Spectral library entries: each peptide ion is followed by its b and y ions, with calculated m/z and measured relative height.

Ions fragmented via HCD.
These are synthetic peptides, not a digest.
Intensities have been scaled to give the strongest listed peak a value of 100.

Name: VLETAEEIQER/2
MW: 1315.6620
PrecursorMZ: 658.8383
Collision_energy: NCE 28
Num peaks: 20
175.119 6 y1
213.160 61 b2
304.162 8 y2
342.202 16 b3
432.220 21 y3
437.717 2 y7(2+)
443.250 6 b4
488.241 2 y8(2+)
514.287 5 b5
545.304 22 y4
552.762 4 y9(2+)
609.304 4 y10(2+)
643.330 2 b6
674.347 33 y5
772.372 3 b7
803.389 57 y6
874.427 50 y7
975.474 78 y8
1104.517 100 y9
1217.601 7 y10

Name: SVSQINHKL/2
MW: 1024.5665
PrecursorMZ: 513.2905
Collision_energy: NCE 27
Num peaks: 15
187.108 43 b2
260.197 9 y2
274.140 6 b3
376.724 3 y6(2+)
397.256 10 y3
402.198 5 b4
420.240 76 y7(2+)
447.743 4 b8(2+)
469.775 9 y8(2+)
511.299 17 y4
515.282 2 b5
624.383 19 y5
752.441 10 y6
766.384 4 b7
839.473 100 y7

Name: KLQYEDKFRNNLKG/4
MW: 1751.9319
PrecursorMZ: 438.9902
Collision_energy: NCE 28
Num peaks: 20
204.134 18 y2
242.186 12 b2
326.194 24 y8(3+)
364.537 100 y9(3+)
370.245 24 b3
424.741 71 y7(2+)
461.905 18 y11(3+)
479.581 12 b11(3+)
488.788 29 y8(2+)
504.592 24 y12(3+)
517.276 12 b12(3+)
533.308 24 b4
542.286 100 y13(3+)
546.301 65 y9(2+)
610.823 24 y10(2+)
662.351 12 b5
692.354 65 y11(2+)
718.868 12 b11(2+)
756.384 12 y12(2+)
777.378 6 b6

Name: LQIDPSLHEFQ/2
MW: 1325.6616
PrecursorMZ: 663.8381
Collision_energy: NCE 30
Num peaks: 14
147.076 18 y1
242.150 100 b2
294.145 5 y2
355.234 7 b3
429.211 9 y7(2+)
470.261 6 b4
560.246 18 y4
673.330 4 y5
760.362 4 y6
857.415 63 y7
972.442 21 y8
1033.531 2 b9
1085.526 32 y9
1180.600 3 b10

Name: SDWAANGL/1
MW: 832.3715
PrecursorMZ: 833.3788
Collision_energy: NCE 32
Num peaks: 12
132.102 2 y1
189.123 7 y2
203.066 9 b2
303.166 12 y3
374.203 2 y4
389.146 100 b3
445.241 2 y5
460.183 74 b4
531.220 32 b5
631.320 2 y6
645.263 5 b6
702.284 8 b7

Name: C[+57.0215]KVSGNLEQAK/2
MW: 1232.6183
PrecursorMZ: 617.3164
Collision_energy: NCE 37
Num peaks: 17
147.113 21 y1
218.150 25 y2
289.133 64 b2
346.208 31 y3
388.201 60 b3
475.251 27 y4
532.255 2 b5
537.301 8 y10(2+)
588.335 12 y5
646.298 8 b6
702.378 8 y6
759.400 35 y7
846.432 100 y8
888.424 7 b8
945.500 76 y9
1016.483 2 b9
1073.595 2 y10

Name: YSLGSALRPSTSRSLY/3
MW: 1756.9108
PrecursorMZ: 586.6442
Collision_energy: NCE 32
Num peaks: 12
182.081 3 y1
251.103 19 b2
533.786 2 y9(2+)
590.328 5 y10(2+)
625.846 8 y11(2+)
669.362 19 y12(2+)
688.868 5 b13(2+)
697.873 100 y13(2+)
754.415 83 y14(2+)
788.926 6 b15(2+)
797.931 61 y15(2+)
910.463 6 y8

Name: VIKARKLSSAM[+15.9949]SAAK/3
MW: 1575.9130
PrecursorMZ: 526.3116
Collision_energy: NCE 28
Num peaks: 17
147.113 5 y1
213.160 13 b2
218.150 3 y2
348.748 3 b6(2+)
405.290 9 b7(2+)
448.806 3 b8(2+)
527.840 2 b10(2+)
583.322 2 y11(2+)
594.292 1 y6
618.840 18 y12(2+)
644.874 2 b12(2+)
680.392 5 b13(2+)
681.324 2 y7
682.888 100 y13(2+)
715.911 9 b14(2+)
739.430 14 y14(2+)
768.356 5 y8

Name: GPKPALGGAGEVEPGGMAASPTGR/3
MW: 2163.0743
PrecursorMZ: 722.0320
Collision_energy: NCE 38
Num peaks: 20
155.081 31 b2
175.119 30 y1
283.176 17 b3
430.241 26 y4
468.251 9 b11(2+)
501.245 7 y11(2+)
517.273 28 y5
564.350 9 b6
588.310 47 y6
659.347 48 y7
678.393 7 b8
749.430 11 b9
806.452 16 b10
847.409 30 y9
904.431 49 y10
935.495 26 b11
1001.483 100 y11
1034.563 9 b12
1130.526 14 y12
1163.605 12 b13

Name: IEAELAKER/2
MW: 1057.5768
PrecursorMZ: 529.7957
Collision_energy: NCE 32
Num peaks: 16
175.119 12 y1
243.134 55 b2
304.162 5 y2
308.692 6 y5(2+)
314.171 18 b3
373.214 5 y6(2+)
408.732 40 y7(2+)
432.257 12 y3
443.214 8 b4
473.254 32 y8(2+)
503.294 34 y4
556.298 1 b5
616.378 35 y5
745.420 25 y6
816.457 100 y7
945.500 33 y8

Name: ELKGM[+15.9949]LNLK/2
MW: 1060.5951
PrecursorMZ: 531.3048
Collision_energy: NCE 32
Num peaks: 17
147.113 49 y1
243.134 8 b2
260.197 26 y2
371.229 2 b3
374.240 16 y3
410.241 100 y7(2+)
428.250 2 b4
466.784 34 y8(2+)
487.324 15 y4
575.286 2 b5
634.359 7 y5
688.370 3 b6
691.381 94 y6
802.413 7 b7
819.476 39 y7
915.497 4 b8
932.560 1 y8